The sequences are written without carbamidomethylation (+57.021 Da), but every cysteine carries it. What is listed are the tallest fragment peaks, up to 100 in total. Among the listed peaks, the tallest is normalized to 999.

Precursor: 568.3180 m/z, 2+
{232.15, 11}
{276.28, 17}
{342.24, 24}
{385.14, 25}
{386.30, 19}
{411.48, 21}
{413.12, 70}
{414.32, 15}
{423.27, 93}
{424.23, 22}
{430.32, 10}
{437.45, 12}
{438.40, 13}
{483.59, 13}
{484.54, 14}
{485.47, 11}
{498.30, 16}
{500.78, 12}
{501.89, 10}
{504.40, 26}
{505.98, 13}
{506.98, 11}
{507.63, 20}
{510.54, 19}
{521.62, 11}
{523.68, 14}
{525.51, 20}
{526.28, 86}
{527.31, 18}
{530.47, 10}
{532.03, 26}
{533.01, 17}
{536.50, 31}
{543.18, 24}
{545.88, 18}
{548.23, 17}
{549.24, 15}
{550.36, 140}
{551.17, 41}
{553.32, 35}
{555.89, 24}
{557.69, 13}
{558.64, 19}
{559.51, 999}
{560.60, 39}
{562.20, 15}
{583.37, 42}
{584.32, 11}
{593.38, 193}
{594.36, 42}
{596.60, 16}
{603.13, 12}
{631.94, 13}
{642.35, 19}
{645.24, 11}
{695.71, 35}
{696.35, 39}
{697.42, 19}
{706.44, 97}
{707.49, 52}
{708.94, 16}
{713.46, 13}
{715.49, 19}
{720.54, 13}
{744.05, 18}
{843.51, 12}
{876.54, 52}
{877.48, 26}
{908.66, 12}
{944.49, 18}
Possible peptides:
1. QMGLLGLFTR (99%)
Modifications: none | Calculated monoisotopic mass: 1134.6219 Da | Error: -0.4 ppm | Explained intensity: 65% | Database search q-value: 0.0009 | Taxon: Ceratopteris richardii
Peak labels: 413.12 is b4-17 | 414.32 is b4-17 isotope | 423.27 is y3 | 424.23 is y3 isotope | 504.40 is y9^2 | 526.28 is b5-17 | 527.31 is b5-17 isotope | 543.18 is b5 | 559.51 is p-18^2 | 583.37 is b6-17 | 584.32 is b6-17 isotope | 593.38 is y5 | 594.36 is y5 isotope | 696.35 is b7-17 | 697.42 is b7-17 isotope | 706.44 is y6 | 707.49 is y6 isotope | 876.54 is y8 | 877.48 is y8 isotope

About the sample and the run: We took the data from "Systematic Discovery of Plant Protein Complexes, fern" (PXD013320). Sample source (organism): Ceratopteris richardii. Proteolytic enzyme: trypsin. Data were collected on Orbitrap Fusion. MS2 resolution: low (0.5 m/z tolerance).